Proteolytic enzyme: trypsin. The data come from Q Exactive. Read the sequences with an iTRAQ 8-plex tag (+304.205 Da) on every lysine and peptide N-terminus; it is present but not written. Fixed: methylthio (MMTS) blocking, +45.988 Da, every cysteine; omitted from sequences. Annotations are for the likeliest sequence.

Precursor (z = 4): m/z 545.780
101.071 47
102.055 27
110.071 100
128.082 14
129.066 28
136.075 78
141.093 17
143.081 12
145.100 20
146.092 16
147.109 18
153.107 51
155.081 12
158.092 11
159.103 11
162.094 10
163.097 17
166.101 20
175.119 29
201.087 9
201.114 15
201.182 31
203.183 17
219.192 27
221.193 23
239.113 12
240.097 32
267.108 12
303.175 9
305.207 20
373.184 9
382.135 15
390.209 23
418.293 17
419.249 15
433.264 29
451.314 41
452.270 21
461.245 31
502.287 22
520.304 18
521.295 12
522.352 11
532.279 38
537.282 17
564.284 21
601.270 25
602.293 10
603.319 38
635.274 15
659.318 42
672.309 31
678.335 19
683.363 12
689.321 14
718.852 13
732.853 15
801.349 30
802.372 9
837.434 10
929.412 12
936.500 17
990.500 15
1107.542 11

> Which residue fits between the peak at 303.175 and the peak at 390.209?
Between the peaks lies a gap of 87.034, matching serine (S), for which the residue mass is 87.032.

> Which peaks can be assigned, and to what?
imm. Q (101.071), imm. E (102.055), imm. H (110.071), imm. Y (136.075), y1-NH3 (158.092), y1 (175.119), y2 (303.175), y3-NH3 (373.184), int(HED) (382.135), y3 (390.209), b1 (433.264), y4 (461.245), b2-H2O (502.287), b2 (520.304), y5 (532.279), b7++ (537.282), y6 (603.319), int(PGVHED) (635.274), b9++ (659.318), b3 (683.363), b10++ (732.853), b5 (837.434), b6 (936.500), y10 (1107.542)

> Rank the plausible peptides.
- QSYPGVHEDFIAAASQR - 0.99

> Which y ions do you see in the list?
y1, y2, y3, y4, y5, y6 and y10.

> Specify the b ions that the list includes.
b1, b2, b3, b5, b6, b7, b9 and b10.